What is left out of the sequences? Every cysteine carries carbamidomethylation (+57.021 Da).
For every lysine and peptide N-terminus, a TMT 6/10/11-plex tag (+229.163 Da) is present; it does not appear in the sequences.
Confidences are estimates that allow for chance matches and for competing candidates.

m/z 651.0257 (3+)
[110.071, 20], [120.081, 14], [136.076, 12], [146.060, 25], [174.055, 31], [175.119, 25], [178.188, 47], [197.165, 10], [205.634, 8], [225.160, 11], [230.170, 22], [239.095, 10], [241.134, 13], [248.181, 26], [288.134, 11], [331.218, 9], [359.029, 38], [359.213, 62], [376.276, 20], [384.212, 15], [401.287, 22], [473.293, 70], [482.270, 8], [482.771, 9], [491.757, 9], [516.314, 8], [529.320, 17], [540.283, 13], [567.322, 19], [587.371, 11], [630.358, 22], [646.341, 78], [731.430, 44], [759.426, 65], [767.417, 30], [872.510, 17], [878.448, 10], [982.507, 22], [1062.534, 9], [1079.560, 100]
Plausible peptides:
#1 EPW[+3.9949]LLPSQHNDIIR - probable, 90%
PTMs: oxidation to kynurenine on W3
Precursor mass error: +1.4 ppm
Share of listed intensity explained: 61%
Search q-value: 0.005
Protein match: Neutral alpha-glucosidase AB (GANAB, Q14697)
Location: 685-698
Protein's organism: Homo sapiens
Measured neutral mass: 1950.055 Da
Fragment assignments:
* 110.071 = imm. H
* 175.119 = y1
* 230.170 = intact tag
* 288.134 = int PW[+3.9949]
* 331.218 = a1
* 359.213 = b1
* 384.212 = y6++
* 401.287 = y3
* 491.757 = y8++
* 516.314 = y4
* 540.283 = y9++
* 630.358 = y5
* 646.341 = b3
* 731.430 = a4
* 759.426 = b4
* 767.417 = y6
* 872.510 = b5
* 878.448 = y7-NH3
* 982.507 = y8
* 1062.534 = y9-NH3
* 1079.560 = y9

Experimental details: Taxonomy: Homo sapiens. The digest was prepared with trypsin. Setup: Q Exactive, HCD.